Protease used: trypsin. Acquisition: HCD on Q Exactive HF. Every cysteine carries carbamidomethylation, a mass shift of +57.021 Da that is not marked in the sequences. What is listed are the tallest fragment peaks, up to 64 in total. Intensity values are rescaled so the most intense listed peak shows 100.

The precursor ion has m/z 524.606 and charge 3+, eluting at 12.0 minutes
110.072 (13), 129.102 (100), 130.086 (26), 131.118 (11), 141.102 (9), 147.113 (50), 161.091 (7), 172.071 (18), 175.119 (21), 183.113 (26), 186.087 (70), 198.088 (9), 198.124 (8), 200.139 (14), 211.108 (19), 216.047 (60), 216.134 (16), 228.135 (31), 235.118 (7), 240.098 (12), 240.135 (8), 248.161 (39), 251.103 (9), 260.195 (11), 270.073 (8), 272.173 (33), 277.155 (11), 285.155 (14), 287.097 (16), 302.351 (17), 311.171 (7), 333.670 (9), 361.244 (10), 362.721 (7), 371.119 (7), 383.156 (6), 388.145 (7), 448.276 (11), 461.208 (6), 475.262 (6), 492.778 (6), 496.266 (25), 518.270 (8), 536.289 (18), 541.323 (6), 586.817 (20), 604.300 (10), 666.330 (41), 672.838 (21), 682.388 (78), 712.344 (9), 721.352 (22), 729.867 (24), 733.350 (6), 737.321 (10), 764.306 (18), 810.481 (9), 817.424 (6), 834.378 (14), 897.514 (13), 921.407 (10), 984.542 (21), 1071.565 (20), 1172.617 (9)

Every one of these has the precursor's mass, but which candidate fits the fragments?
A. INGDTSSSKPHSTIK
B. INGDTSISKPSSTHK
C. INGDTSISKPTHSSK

A, which is INGDTSSSKPHSTIK. The counts of b and y ions that match are 17 for A, 11 for B and 12 for C.

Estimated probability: 0.99
Fragment annotation:
110.072 → immonium H
129.102 → y1-H2O
130.086 → y1-NH3
147.113 → y1
200.139 → a2
211.108 → b2-NH3
228.135 → b2
260.195 → y2
285.155 → b3
287.097 → internal NGD
361.244 → y3
383.156 → b4-NH3
388.145 → internal NGDT
448.276 → y4
492.778 → y9++
536.289 → y10++
586.817 → y11++
672.838 → y13++
682.388 → y6
721.352 → y14-NH3++
729.867 → y14++
810.481 → y7
897.514 → y8
984.542 → y9
1071.565 → y10
1172.617 → y11